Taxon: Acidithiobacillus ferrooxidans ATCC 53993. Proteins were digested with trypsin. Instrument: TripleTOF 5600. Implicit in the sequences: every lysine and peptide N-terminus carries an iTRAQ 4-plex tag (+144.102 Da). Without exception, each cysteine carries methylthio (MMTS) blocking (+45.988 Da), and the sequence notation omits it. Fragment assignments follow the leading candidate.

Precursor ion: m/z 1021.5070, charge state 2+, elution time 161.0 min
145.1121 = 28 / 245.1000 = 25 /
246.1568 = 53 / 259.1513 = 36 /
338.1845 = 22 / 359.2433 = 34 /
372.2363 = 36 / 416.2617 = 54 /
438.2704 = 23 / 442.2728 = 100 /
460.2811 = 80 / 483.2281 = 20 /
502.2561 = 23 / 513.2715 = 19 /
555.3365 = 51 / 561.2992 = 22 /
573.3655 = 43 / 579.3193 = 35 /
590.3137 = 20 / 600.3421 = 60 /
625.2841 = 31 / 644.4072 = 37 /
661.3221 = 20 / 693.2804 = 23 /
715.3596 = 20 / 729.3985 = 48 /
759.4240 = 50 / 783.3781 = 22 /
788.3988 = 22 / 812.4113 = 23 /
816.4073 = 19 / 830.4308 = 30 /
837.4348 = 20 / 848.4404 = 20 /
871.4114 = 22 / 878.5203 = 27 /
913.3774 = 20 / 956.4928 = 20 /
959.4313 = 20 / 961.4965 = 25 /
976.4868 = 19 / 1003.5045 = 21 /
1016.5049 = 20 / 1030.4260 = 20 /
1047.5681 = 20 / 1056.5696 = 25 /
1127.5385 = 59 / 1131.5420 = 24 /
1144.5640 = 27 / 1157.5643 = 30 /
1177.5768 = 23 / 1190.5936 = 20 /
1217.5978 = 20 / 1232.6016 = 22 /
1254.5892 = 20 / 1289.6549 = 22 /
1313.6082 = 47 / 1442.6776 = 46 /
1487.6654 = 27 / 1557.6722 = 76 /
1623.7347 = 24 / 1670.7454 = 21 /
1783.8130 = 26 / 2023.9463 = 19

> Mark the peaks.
{"259.15": "b1", "338.18": "y2", "372.24": "b2", "600.34": "b4", "625.28": "y5", "729.40": "b5", "848.44": "y7-H2O", "1127.54": "y9", "1289.65": "b9", "1313.61": "y10", "1442.68": "y11", "1557.67": "y12", "1670.75": "y13"}

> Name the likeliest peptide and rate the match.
{"NLLDEWFNLQSAEYR": "firm, 99%"}

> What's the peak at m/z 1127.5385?
Peak at m/z 1127.5385, assigned y9: the last 9 residues (FNLQSAEYR), charge 1+.

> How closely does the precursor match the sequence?
The calculated m/z comes out at 1021.5086, for an error of -1.6 ppm.

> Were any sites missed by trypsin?
Zero missed sites.

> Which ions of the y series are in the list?
y2, y5, y9, y10, y11, y12 and y13.